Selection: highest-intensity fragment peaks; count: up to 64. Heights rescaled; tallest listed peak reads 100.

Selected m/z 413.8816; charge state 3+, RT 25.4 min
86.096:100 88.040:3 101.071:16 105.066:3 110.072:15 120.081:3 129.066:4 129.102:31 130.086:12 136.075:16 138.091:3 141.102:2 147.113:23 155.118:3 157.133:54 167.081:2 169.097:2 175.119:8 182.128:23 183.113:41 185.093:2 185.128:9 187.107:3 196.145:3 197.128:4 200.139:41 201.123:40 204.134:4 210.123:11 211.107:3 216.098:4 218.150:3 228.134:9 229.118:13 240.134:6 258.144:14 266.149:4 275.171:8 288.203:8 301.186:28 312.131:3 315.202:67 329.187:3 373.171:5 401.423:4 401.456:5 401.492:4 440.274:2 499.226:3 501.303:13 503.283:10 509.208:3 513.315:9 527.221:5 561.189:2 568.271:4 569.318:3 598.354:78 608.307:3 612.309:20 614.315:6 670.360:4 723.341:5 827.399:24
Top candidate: AIDLSQSSHPGK
Conf.: high
Not ruled out: none close
Formula: C52H86N16O19 | Theoretical neutral mass: 1238.6255 Da | Mass error: -2.0 ppm | Share of listed intensity explained: 40% | Bond coverage: 6 of 11 | Precursor neutral mass: 1238.623 Da | Order not fixed by the main ion series: A1-I2, D3-L4, S5-Q6, S7-H9
Explained peaks:
- imm. L/I, 86.096
- a2, 157.133
- y1-18, 129.102
- y3, 301.186
- y8, 827.399
- y1, 147.113
- y6, 612.309
- imm. Q, 101.071
- imm. H, 110.072
- y1-17, 130.086
- b2, 185.128
- y7-17, 723.341
- y2, 204.134
- int(SSH), 312.131
- y2-17, 187.107
- imm. D, 88.040

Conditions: Source organism: Schistosoma mansoni. Sample details: material: esophageal fragment of adult worm; time: adult, 45 days after mouse infection. Proteolysis was carried out with trypsin. Acquisition was done on Q Exactive HF.